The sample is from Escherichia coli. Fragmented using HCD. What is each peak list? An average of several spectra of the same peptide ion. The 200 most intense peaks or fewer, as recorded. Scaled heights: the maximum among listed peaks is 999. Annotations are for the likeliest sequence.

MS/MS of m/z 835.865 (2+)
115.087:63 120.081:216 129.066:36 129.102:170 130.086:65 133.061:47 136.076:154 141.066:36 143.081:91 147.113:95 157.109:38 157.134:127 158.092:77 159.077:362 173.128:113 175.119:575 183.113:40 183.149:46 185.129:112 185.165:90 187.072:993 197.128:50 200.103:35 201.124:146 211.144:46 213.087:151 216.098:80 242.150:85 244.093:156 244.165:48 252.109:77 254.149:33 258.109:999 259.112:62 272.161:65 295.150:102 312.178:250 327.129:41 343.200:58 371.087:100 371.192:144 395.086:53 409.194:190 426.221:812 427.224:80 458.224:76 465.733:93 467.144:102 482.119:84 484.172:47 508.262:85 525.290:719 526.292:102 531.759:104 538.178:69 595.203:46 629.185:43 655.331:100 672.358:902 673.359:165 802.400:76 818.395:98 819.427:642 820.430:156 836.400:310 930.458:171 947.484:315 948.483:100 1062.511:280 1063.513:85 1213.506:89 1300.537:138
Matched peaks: 175.119 y1 +R, 312.178 y2 +H, 426.221 y3 +N, 525.290 y4 +V, 672.358 y5 +F, 819.427 y6 +F, 947.484 y7 +Q, 1062.511 y8 +D, 531.759 y8++, 1213.506 y9 +C(+47.98), 1300.537 y10 +S, 187.072 b2 +DA, 258.109 b3 +A, 371.192 b4 +L, 458.224 b5 +S, 157.109 y1-H2O, 158.092 y1-NH3, 295.150 y2-NH3, 409.194 y3-NH3, 508.262 y4-NH3, 655.331 y5-NH3, 802.400 y6-NH3, 930.458 y7-NH3, 465.733 y7-NH3++, 159.077 a2, 343.200 a4, 115.087 internal AA-CO, 143.081 internal AA, 157.134 internal AL-CO, 173.128 internal LS-CO, 183.113 internal LS-H2O, 185.129 internal AL, 201.124 internal LS, 216.098 internal DQ-CO, 244.093 internal DQ, 252.109 internal NH, 254.149 internal ALS-H2O, 272.161 internal ALS, 395.086 internal C(+47.98)DQ, 467.144 internal LSC(+47.98)D, 482.119 internal SC(+47.98)DQ, 120.081 imm. F, 259.112 b3 isotope, 427.224 y3 isotope, 526.292 y4 isotope, 673.359 y5 isotope, 820.430 y6 isotope, 948.483 y7 isotope, 1063.513 y8 isotope
Candidate sequences:
  DAALSC(+47.98)DQFFVNHR 99%
Modified residues: trioxidation on C6; Intensity explained: 85%; From protein: Small ribosomal subunit protein uS2 (rpsB, P0A7V0); Order taken from the database: D1-A2